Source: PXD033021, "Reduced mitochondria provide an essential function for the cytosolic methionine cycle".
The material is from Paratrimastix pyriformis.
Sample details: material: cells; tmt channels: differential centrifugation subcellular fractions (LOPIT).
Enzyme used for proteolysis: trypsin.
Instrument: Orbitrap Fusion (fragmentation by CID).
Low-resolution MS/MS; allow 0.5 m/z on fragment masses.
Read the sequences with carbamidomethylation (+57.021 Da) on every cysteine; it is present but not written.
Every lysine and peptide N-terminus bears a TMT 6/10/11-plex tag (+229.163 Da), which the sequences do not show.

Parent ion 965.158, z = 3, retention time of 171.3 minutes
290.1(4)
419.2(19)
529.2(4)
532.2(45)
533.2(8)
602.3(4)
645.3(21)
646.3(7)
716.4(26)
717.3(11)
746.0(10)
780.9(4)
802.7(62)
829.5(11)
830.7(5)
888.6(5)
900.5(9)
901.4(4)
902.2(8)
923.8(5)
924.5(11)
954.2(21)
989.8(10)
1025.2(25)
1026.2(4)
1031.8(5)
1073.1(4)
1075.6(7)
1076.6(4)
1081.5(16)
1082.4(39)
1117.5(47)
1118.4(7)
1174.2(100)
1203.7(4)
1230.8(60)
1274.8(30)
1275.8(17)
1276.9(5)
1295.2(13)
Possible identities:
1. LMATNTTLGADN[Deamidated]GIGDAM[Oxidation]ALAILEDR | 80%
Neutral mass: 2892.452 Da
Annotation: 290.1 [y2], 419.2 [y3], 532.2 [y4], 533.2 [y4+i], 602.3 [b10^2], 645.3 [y5], 716.4 [y6], 717.3 [y6+i], 746.0 [b13^2], 802.7 [b14^2], 829.5 [y7], 830.7 [y7+i], 888.6 [b16^2], 900.5 [y8], 901.4 [y8+i], 923.8 [b17^2], 1075.6 [b8], 1076.6 [b8+i], 1203.7 [b10]